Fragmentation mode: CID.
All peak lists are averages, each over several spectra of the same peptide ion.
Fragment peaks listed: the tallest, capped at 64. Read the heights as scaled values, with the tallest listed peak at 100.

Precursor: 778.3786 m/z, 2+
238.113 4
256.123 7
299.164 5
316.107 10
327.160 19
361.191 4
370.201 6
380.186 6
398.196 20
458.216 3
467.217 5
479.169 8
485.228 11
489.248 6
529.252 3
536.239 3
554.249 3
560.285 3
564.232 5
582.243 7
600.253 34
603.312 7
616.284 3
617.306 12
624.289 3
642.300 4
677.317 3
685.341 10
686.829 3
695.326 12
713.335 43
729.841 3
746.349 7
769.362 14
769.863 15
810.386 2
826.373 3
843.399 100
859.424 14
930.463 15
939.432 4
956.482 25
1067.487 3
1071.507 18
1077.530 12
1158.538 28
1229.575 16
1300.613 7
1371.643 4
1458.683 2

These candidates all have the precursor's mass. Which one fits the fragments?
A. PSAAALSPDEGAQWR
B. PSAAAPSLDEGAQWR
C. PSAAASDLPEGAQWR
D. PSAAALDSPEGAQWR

C.

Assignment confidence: 0.99
Peak identities:
m/z 843.399: y7
m/z 713.335: b8
m/z 600.253: b7
m/z 1158.538: y10
m/z 956.482: y8
m/z 398.196: b5
m/z 327.160: b4
m/z 1071.507: y9
m/z 1229.575: y11
m/z 769.863: p-NH3++
m/z 769.362: p-H2O++
m/z 617.306: y5
m/z 695.326: b8-H2O
m/z 485.228: b6
m/z 685.341: a8
m/z 256.123: b3
m/z 1300.613: y12
m/z 582.243: b7-H2O
m/z 746.349: y6
m/z 370.201: a5
m/z 380.186: b5-H2O
m/z 489.248: y3
m/z 299.164: a4
m/z 467.217: b6-H2O
m/z 238.113: b3-H2O
m/z 1371.643: y13
m/z 939.432: b10
m/z 361.191: y2
m/z 642.300: y12-NH3++
m/z 826.373: y7-NH3
m/z 560.285: y4
m/z 677.317: y13-H2O++
m/z 729.841: y14++
m/z 1067.487: b12
m/z 810.386: b9
m/z 1458.683: y14